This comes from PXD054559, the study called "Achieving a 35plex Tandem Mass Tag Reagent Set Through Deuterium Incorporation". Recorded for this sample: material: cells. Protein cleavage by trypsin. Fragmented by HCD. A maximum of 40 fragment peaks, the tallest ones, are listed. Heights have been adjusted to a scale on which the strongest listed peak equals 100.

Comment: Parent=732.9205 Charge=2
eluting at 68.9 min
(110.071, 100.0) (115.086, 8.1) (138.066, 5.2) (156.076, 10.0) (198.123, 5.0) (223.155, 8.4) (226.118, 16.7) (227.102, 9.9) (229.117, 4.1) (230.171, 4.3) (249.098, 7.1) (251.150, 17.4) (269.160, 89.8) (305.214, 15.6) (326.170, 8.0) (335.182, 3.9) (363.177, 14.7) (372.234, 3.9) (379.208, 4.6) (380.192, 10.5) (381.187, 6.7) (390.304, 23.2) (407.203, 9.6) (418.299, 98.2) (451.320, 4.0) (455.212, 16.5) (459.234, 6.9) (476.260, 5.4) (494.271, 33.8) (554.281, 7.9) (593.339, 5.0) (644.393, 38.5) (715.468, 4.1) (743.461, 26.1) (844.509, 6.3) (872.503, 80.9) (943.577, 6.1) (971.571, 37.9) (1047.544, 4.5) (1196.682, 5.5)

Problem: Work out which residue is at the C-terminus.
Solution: Leucine or isoleucine, written L/I.

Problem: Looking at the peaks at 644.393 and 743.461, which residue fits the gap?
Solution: A residue mass of 99.068, that of valine (V), matches the observed gap of 99.068.

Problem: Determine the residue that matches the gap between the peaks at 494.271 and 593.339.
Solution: Taking the difference yields 99.068, in agreement with valine (V), residue mass 99.068.

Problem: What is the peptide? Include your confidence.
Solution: [TMTpro]-LPEVEVPQHL
Reliability: confident, 99%

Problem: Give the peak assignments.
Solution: imm(H) 110.07 | b1 418.30 | y2 269.16 | b5 872.50 | b3 644.39 | b6 971.57 | y4 494.27 | b4 743.46 | a1 390.30 | y2-18 251.15 | internal PQ 226.12 | internal PEVE 455.21 | intact tag 305.21 | internal PQH 363.18 | y3-17 380.19 | internal PE 227.10 | internal PEV 326.17 | internal PEVEV 554.28 | a5 844.51 | a6 943.58 | b8 1196.68 | y4-18 476.26 | internal PQ-28 198.12 | y5 593.34 | y3-18 379.21 | y9 1047.54 | internal EV 229.12 | a4 715.47

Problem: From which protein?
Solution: Nucleobindin-1 (NUCB1, Q02818), residues 452 to 461.

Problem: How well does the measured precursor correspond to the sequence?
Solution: The m/z calculates to 732.9227, so the error is -3.0 ppm.

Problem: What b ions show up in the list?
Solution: b1, b3, b4, b5, b6 and b8.